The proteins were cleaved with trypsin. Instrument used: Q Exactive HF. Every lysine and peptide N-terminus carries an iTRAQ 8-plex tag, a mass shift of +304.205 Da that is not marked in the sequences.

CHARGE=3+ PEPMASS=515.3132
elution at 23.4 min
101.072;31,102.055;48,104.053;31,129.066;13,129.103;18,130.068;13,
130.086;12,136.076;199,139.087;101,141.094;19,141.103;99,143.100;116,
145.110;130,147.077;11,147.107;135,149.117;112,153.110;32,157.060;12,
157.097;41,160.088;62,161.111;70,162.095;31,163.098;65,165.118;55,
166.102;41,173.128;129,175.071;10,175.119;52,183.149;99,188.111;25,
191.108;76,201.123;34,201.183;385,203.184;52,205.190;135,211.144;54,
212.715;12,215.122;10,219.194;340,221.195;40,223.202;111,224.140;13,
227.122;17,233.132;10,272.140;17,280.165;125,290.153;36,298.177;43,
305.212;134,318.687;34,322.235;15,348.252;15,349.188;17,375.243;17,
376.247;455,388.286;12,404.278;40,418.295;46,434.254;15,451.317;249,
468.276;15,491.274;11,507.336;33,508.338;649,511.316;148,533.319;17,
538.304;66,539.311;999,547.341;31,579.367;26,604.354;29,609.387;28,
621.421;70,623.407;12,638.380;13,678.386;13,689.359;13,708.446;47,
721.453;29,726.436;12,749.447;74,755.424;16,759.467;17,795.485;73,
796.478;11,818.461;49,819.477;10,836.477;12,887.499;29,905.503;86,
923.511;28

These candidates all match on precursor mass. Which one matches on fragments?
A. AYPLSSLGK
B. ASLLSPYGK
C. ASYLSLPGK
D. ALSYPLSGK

AYPLSSLGK, candidate A. Count of matched b and y ions: 9 for A, 3 for B, 3 for C and 5 for D.

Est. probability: 99%
Peak assignments: 451.317 -> y1 | 508.338 -> y2 | 621.421 -> y3 | 795.485 -> y5 | 376.247 -> b1 | 539.311 -> b2 | 749.447 -> b4 | 836.477 -> b5 | 923.511 -> b6 | 818.461 -> b5-H2O | 905.503 -> b6-H2O | 348.252 -> a1 | 511.316 -> a2 | 721.453 -> a4 | 147.077 -> internal-SS-CO | 157.060 -> internal-SS-H2O | 173.128 -> internal-LS-CO | 175.071 -> internal-SS | 183.149 -> internal-PL-CO | 201.123 -> internal-LS | 211.144 -> internal-PL | 280.165 -> internal-PLS-H2O | 298.177 -> internal-PLS | 136.076 -> immonium Y | 305.212 -> cleaved tag